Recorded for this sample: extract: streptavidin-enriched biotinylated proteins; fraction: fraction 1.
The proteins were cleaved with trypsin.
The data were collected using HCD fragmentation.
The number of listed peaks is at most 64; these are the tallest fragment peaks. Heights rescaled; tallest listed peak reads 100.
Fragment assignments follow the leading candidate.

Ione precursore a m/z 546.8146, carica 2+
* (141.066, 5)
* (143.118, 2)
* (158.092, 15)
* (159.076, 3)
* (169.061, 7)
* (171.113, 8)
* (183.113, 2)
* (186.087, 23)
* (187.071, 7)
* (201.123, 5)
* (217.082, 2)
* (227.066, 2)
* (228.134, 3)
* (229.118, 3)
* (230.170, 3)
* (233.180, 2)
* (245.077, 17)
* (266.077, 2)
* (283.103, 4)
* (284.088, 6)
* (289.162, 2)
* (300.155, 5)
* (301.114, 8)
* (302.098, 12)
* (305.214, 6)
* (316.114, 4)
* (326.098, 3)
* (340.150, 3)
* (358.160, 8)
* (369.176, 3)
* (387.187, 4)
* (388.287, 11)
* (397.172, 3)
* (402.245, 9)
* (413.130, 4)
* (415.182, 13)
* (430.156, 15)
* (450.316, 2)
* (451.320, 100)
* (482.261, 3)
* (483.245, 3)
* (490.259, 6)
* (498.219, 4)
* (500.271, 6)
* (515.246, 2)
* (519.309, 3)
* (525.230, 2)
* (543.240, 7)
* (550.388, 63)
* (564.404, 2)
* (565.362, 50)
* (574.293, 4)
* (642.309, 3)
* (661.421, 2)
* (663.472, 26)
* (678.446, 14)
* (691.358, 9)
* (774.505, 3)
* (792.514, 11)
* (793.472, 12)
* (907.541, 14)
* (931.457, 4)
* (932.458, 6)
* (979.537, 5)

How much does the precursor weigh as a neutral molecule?
1091.615 Da, where the mass equals 2 times (m/z − 1.00728).

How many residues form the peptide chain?
7 residues in total.

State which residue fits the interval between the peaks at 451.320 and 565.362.
Delta = 114.042; match: asparagine (N) (residue mass 114.043).

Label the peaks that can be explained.
451.320 = y1; 565.362 = y2; 678.446 = y3; 793.472 = y4; 979.537 = y6; 171.113 = b2; 300.155 = b3; 415.182 = b4; 642.309 = b6; 661.421 = y3-NH3; 397.172 = b4-H2O; 143.118 = a2; 387.187 = a4; 284.088 = GED-H2O internal; 302.098 = GED internal; 340.150 = EDL-H2O internal; 358.160 = EDL internal; 305.214 = cleaved tag

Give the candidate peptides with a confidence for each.
LGEDLNK(+304.21), 99%

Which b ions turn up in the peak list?
b2, b3, b4 and b6.

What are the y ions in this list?
y1, y2, y3, y4 and y6.